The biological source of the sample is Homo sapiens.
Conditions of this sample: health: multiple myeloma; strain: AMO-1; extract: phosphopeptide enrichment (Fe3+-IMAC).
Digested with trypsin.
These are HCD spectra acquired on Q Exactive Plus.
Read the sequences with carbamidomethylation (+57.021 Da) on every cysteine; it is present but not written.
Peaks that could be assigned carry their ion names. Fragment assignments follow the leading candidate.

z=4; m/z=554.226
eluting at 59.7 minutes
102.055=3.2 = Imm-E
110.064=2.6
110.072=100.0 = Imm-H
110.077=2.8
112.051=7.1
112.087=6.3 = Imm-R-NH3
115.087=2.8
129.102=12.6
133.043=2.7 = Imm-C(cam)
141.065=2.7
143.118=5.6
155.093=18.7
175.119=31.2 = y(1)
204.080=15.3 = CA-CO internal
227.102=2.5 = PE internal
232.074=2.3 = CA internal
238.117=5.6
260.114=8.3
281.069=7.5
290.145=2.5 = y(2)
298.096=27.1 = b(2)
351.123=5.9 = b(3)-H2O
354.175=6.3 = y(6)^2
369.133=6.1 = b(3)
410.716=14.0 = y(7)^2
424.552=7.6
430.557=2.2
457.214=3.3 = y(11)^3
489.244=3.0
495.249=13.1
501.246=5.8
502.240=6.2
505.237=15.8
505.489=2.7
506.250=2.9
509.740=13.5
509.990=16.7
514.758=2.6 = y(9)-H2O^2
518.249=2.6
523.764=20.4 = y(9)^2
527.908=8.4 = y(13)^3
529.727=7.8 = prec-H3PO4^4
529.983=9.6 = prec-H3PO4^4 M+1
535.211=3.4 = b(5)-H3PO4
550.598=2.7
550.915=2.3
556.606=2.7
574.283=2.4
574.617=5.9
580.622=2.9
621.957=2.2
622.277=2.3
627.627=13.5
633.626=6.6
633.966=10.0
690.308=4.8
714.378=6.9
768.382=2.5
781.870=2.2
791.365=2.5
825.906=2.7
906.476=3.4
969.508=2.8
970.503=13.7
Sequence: HCAPS[+79.9663]PDRS[+79.9663]PELSSSRDR
Assignment confidence: confident
Mods: phosphorylation on S5 and phosphorylation on S9
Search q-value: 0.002
Source protein: RNA-binding protein 15 (RBM15, Q96T37)
Position in protein: 666-683
Protein's organism: Homo sapiens